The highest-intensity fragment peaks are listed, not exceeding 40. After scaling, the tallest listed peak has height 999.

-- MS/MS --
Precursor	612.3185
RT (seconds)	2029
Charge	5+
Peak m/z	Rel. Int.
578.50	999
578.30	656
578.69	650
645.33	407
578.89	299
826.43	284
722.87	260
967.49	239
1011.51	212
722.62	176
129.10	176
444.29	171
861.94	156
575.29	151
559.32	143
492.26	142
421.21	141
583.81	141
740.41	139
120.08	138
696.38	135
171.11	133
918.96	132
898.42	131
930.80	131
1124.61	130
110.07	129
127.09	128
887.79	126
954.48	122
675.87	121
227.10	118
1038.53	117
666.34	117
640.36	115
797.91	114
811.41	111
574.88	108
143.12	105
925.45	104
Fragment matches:
444.29 → y4
559.32 → y5
696.38 → y6
811.41 → y7
1038.53 → y9
583.81 → y10++
640.36 → y11++
675.87 → y12++
740.41 → y13++
797.91 → y14++
826.43 → y15++
861.94 → y16++
918.96 → y17++
967.49 → y18++
645.33 → y18+++
887.79 → y24+++
930.80 → y25+++
578.30 → y26^5
171.11 → b2
1011.51 → b9
1124.61 → b10
143.12 → a2
227.10 → int. PE
110.07 → immonium H
578.50 → y26^5 M+1
578.69 → y26^5 M+2
578.89 → y26^5 M+3
Candidates, best first: {"LGPEEITRDIPNAGDEALKNLDHDGVIR": "99%"}
Modified residues: none
Share of listed intensity explained: 77%
Bonds covered: 18 of 27
Protein: DNA-directed RNA polymerase subunit beta (rpoB, B2UQY2)
Residues: 793-820
Observed mass: 3056.556 Da
Order not shown by the fragments: L1-G2, E5-D9, N20-L21, G25-R28

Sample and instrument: Sample species: Akkermansia muciniphila ATCC BAA-835. The sample: strain: MucT (ATCC BAA-835); material: cells; medium: basal medium; treatment: vehicle control; time: 21 h. Proteolysis was carried out with trypsin. Acquisition details: instrument Orbitrap Exploris 480, fragmentation HCD.